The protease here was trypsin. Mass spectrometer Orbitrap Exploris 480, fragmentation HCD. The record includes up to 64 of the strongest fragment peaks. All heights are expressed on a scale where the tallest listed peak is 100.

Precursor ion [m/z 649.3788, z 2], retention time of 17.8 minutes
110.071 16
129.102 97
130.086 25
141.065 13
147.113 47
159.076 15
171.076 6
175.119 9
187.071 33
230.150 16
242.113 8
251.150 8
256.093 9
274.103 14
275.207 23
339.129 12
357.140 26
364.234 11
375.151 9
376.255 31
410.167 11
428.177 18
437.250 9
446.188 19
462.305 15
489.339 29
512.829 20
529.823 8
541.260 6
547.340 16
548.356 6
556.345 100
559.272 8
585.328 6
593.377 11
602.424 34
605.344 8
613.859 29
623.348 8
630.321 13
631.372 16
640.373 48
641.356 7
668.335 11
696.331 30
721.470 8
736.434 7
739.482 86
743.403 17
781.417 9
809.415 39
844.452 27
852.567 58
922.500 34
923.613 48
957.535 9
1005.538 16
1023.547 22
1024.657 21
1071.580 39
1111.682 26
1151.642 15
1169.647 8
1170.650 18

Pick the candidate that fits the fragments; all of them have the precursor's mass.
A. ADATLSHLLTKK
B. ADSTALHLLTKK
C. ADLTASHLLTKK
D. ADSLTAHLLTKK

B, i.e. ADSTALHLLTKK.

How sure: 0.99
Peak identities:
immonium H	110.071
y(1)-H2O	129.102
y(1)-NH3	130.086
y(1)	147.113
a(2)	159.076
b(2)	187.071
internal TK	230.150
internal LH	251.150
b(3)-H2O	256.093
b(3)	274.103
y(2)	275.207
b(4)-H2O	357.140
internal LHL	364.234
b(4)	375.151
y(3)	376.255
b(5)-H2O	428.177
b(5)	446.188
y(8)^2	462.305
y(4)	489.339
y(9)^2	512.829
b(6)-H2O	541.260
y(10)-H2O^2	547.340
y(10)^2	556.345
b(6)	559.272
y(5)	602.424
y(11)-NH3^2	605.344
y(11)^2	613.859
p-H2O^2	640.373
a(7)	668.335
b(7)	696.331
y(6)-H2O	721.470
y(6)	739.482
a(8)	781.417
b(8)	809.415
y(7)	852.567
b(9)	922.500
b(10)-H2O	1005.538
b(10)	1023.547
y(9)	1024.657
y(10)	1111.682
b(11)	1151.642